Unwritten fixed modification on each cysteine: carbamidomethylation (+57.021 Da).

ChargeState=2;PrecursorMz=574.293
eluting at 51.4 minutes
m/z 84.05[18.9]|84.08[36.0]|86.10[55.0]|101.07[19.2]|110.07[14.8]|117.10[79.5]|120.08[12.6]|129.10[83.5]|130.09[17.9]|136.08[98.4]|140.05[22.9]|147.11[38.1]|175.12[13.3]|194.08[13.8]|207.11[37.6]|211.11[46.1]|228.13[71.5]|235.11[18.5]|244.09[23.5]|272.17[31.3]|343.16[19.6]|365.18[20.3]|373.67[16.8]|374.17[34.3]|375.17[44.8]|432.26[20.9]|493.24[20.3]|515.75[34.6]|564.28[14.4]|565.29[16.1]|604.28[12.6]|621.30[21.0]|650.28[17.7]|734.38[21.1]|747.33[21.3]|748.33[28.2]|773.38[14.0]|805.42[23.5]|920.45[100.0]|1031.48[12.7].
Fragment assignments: 147.11: y1, 365.18: y3, 493.24: y4, 621.30: y5, 734.38: y6, 805.42: y7, 920.45: y8, 228.13: b2, 343.16: b3, 129.10: y1-18, 130.09: y1-17, 604.28: y5-17, 1031.48: y9-17, 515.75: y9-18^2, 211.11: b2-17, 565.29: precursor-18^2, 244.09: internal-QD, 84.05: immonium Q-17, 84.08: immonium K-17, 86.10: immonium L/I, 101.07: immonium Q
Suggested sequence: VQDALQQSMK
Estimated probability: 0.99
Modified residues: none
Chemical formula: C47H82N14O17S
Intensity explained: 56%
Bond coverage: 7 of 9
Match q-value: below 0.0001
Protein's organism: Nematostella vectensis
Residues whose order the peaks leave open: V1-Q2, S8-M9

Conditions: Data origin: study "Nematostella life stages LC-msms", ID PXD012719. The analysed material came from Nematostella vectensis. The protease here was trypsin. Peptides were fragmented with HCD and the spectra were recorded on Q Exactive.